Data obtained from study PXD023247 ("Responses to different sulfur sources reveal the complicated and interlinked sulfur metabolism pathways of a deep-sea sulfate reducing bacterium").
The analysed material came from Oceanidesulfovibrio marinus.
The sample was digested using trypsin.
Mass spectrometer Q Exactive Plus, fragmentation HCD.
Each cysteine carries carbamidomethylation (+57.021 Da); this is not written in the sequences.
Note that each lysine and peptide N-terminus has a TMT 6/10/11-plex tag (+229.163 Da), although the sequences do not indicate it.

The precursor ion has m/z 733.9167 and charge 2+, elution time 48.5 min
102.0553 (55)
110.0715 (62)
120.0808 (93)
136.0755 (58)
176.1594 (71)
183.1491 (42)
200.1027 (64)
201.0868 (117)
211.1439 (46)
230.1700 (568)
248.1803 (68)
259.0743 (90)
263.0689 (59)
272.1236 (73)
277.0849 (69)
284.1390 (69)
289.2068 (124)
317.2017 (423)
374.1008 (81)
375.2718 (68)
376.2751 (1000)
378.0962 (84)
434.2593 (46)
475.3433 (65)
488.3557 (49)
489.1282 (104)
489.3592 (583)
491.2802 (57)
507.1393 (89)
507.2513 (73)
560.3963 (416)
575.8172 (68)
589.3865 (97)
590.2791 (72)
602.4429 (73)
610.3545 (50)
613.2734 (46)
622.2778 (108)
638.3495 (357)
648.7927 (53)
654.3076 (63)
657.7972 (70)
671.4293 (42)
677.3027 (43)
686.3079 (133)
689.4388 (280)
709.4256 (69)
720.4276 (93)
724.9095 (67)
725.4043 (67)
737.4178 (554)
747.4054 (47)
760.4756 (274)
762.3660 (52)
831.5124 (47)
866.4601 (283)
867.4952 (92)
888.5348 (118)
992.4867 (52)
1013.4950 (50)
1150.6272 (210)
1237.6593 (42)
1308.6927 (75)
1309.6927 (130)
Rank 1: SPWFMNVK, probability 0.99
Elemental formula: C64[13C]8H109N13[15N]2O15S
Monoisotopic mass: 1465.8157 Da
Matched intensity: 35%
Bonds covered: 6 of 7
Neutral mass: 1465.819 Da
Annotated peaks: 120.0808 = Imm-F, 230.1700 = tag ion, 289.2068 = a1+, 317.2017 = b1+, 376.2751 = y1+, 475.3433 = y2+, 575.8172 = y7++, 589.3865 = y3+, 720.4276 = y4+, 724.9095 = precursor-H2O++, 725.4043 = precursor-NH3++, 747.4054 = b4+, 867.4952 = y5+, 992.4867 = b6+, 1150.6272 = y7+
Likely interfering peptide: GFGFVEM(ox)DDAGAAEAIK (3+), giving 434.2593 = b2+, 489.3592 = y2+, 491.2802 = b3+, 560.3963 = y3+, 638.3495 = b4+, 689.4388 = y4+, 737.4178 = b5+, 760.4756 = y5+, 831.5124 = y6+, 866.4601 = b6+, 888.5348 = y7+, 1013.4950 = b7+